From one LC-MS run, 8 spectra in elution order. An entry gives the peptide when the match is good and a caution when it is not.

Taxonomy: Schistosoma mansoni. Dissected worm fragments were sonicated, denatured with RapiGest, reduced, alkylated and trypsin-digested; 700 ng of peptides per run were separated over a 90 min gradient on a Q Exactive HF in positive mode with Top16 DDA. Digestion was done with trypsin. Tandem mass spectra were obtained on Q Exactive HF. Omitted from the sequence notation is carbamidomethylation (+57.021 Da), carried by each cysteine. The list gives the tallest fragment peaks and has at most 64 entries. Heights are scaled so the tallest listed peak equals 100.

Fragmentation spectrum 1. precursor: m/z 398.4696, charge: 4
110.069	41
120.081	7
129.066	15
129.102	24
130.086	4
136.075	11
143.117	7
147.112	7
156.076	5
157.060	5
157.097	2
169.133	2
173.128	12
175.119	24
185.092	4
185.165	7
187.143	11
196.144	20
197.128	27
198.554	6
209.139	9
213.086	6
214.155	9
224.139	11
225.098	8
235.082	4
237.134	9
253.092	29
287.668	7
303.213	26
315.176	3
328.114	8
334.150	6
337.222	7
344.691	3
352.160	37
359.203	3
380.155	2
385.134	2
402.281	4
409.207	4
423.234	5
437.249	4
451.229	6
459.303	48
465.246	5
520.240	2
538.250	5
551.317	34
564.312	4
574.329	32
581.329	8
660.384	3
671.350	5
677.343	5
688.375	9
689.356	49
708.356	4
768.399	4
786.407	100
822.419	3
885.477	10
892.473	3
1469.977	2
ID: QIIVDHVPDDGVKR 0.99
Mass error: -2.0 ppm | Share of listed intensity explained: 77%
Fragment annotation: 786.407 y7+, 689.356 y6+, 459.303 y4+, 110.069 H immonium, 352.160 VDH internal, 551.317 b5-H2O+, 574.329 y5+, 253.092 DH internal, 197.128 VP internal, 303.213 y2+, 129.102 GV-CO internal, 175.119 y1+, 224.139 b2-H2O+, 885.477 y8+, 237.134 HV internal, 209.139 HV-CO internal, 214.155 a2+, 688.375 b6-H2O+, 328.114 PDD internal, 225.098 DH-CO internal, 287.668 y5++, 337.222 b3-H2O+, 213.086 PD internal, 451.229 VDHV internal, 671.350 y6-H2O+, 465.246 IVDH internal, 768.399 y7-H2O+, 185.092 PD-CO internal, 402.281 y3+, 344.691 b6-H2O++, 169.133 VP-CO internal, 157.097 GV internal, 385.134 PDDG internal

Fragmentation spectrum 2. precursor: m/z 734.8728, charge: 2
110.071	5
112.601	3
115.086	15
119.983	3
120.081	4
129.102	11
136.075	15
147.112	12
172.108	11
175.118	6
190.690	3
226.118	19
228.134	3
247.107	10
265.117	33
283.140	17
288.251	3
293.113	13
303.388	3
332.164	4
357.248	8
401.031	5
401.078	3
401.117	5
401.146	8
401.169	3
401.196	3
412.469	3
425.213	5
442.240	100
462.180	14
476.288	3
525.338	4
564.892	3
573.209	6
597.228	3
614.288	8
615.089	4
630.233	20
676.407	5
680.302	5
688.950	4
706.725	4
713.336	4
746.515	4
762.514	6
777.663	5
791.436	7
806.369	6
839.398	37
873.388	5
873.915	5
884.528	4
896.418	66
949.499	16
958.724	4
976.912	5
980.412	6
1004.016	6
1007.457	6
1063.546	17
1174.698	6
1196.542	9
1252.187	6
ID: EYLNGTDVTMVVK 0.99
Mass error: +2.1 ppm | Share of listed intensity explained: 20%
Fragment annotation: 265.117 a2+, 1063.546 y10+, 949.499 y9+, 136.075 Y immonium, 293.113 b2+, 147.112 y1+, 129.102 y1-H2O+, 791.436 y7+, 676.407 y6+, 476.288 y4+

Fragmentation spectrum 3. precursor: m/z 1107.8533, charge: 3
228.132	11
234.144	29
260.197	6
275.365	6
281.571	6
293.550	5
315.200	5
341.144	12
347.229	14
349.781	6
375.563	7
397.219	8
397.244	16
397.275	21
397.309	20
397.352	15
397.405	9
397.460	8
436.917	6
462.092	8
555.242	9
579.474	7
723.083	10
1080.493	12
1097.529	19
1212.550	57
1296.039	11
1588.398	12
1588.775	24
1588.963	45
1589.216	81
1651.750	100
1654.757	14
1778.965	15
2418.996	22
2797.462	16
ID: NINSANEDGNTVLVTGAPENVDQACDYLISK 0.60
Fragment annotation: 1651.750 y14+, 1212.550 y10+, 234.144 y2+, 1097.529 y9+, 347.229 y3+, 341.144 PEN internal, 1080.493 y9-NH3+, 228.132 b2+, 555.242 PENVD internal

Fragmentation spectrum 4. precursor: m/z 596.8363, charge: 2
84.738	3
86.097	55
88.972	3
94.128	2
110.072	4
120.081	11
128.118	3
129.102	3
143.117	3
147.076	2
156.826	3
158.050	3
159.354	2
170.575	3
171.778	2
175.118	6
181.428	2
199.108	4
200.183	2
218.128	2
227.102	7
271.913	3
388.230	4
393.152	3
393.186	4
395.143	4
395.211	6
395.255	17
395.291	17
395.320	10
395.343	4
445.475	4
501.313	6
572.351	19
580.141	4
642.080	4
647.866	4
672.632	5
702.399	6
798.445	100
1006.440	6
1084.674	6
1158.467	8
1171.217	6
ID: [Gln->pyro-Glu]-QLGLPEAIVNR 0.99
Mass error: -2.6 ppm | Share of listed intensity explained: 54%
Fragment annotation: 798.445 y7+, 86.097 L/I immonium, 572.351 y5+, 227.102 PE internal, 175.118 y1+, 501.313 y4+, 388.230 y3+, 199.108 PE-CO internal

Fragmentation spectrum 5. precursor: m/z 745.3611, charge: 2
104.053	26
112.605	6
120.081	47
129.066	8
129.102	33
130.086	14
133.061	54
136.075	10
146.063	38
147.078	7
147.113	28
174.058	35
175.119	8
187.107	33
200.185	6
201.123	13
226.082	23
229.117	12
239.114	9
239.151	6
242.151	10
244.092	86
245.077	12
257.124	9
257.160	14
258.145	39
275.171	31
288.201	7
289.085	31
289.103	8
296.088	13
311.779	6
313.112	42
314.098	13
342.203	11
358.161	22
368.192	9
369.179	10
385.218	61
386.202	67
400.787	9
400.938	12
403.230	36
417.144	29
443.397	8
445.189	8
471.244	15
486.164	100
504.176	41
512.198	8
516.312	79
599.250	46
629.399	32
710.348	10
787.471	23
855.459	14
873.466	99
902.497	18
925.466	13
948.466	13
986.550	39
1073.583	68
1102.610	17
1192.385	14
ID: [Acetyl]-MDQSLEDIIQQK 0.99
Mass error: -3.6 ppm | Share of listed intensity explained: 72%
Fragment annotation: 486.164 b4-H2O+, 873.466 y7+, 244.092 DQ internal, 516.312 y4+, 1073.583 y9+, 386.202 y3-NH3+, 385.218 y3-H2O+, 599.250 b5-H2O+, 504.176 b4+, 986.550 y8+, 258.145 y2-NH3+, 146.063 a1+, 403.230 y3+, 174.058 b1+, 129.102 y1-H2O+, 629.399 y5+, 289.085 b2+, 275.171 y2+, 417.144 b3+, 147.113 y1+, 104.053 M immonium, 358.161 LED internal, 471.244 LEDI internal, 855.459 y7-H2O+, 257.160 y2-H2O+, 130.086 y1-NH3+, 201.123 SL internal, 245.077 ED internal, 229.117 DI internal, 342.203 DII internal, 242.151 IQ internal, 257.124 QQ internal, 445.189 SLED internal

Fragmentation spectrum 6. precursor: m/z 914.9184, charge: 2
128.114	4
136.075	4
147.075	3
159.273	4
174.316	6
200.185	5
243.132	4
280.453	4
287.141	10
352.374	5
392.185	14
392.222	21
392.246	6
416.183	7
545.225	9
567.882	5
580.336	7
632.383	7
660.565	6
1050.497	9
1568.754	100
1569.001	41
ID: [Acetyl]-MLEEAYSCTVDDILK 0.90
Mass error: -2.6 ppm | Share of listed intensity explained: 14%
Fragment annotation: 287.141 b2+, 545.225 b4+, 1050.497 y9+, 416.183 b3+, 136.075 Y immonium

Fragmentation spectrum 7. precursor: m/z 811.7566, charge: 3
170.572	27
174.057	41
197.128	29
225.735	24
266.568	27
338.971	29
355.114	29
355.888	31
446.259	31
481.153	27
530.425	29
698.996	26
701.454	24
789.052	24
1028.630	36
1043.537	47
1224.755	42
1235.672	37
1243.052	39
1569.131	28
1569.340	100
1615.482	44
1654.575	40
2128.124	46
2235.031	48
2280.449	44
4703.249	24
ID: [Acetyl]-MDSYDVITNQPVVIDIGTGILK 0.60
Fragment annotation: 2128.124 y20-NH3+, 1224.755 y12+, 174.057 b1+, 1028.630 y10+, 701.454 y7+

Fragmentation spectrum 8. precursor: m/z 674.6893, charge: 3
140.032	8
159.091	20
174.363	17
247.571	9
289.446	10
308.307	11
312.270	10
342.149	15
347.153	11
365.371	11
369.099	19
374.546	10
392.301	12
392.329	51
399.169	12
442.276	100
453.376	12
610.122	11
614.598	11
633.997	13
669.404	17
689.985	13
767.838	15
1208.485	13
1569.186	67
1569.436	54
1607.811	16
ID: [Gln->pyro-Glu]-QVMGWIQQLTGQNIPLGR 0.60
Fragment annotation: 442.276 y4+, 159.091 W immonium, 669.404 y6+, 342.149 b3+, 399.169 b4+